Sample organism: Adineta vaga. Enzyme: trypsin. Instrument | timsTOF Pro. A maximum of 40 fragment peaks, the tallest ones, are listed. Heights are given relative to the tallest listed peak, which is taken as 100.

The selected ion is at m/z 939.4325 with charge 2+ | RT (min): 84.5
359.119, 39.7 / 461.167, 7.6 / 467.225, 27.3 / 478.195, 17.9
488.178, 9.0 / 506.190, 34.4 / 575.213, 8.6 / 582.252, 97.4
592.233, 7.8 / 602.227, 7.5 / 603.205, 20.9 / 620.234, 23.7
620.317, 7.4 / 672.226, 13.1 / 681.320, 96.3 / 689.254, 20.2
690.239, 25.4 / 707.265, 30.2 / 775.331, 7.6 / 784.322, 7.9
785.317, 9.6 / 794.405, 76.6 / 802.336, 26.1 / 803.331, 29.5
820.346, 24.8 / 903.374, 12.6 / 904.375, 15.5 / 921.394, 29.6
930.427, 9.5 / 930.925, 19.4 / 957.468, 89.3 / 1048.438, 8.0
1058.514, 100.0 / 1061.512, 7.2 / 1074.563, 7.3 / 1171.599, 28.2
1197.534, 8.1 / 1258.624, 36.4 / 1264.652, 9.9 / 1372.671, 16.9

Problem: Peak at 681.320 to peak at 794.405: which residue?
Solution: Observed 113.085, residue mass 113.084, matched to leucine or isoleucine (L/I).

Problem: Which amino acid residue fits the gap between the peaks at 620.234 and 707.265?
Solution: The spacing of 87.031 matches serine (S), whose residue mass is 87.032.

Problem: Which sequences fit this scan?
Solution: DGADFNSLTYLVDYER [firm]

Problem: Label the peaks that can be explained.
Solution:
467.225 y3
582.252 y4
681.320 y5
794.405 y6
957.468 y7
1058.514 y8
1171.599 y9
1258.624 y10
1372.671 y11
359.119 b4
506.190 b5
620.234 b6
707.265 b7
820.346 b8
921.394 b9
1197.534 b11
488.178 b5-H2O
603.205 b6-NH3
689.254 b7-H2O
690.239 b7-NH3
802.336 b8-H2O
904.375 b9-NH3
478.195 a5
592.233 a6
930.427 parent-H2O^2
930.925 parent-NH3^2

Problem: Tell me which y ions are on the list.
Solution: y3, y4, y5, y6, y7, y8, y9, y10 and y11.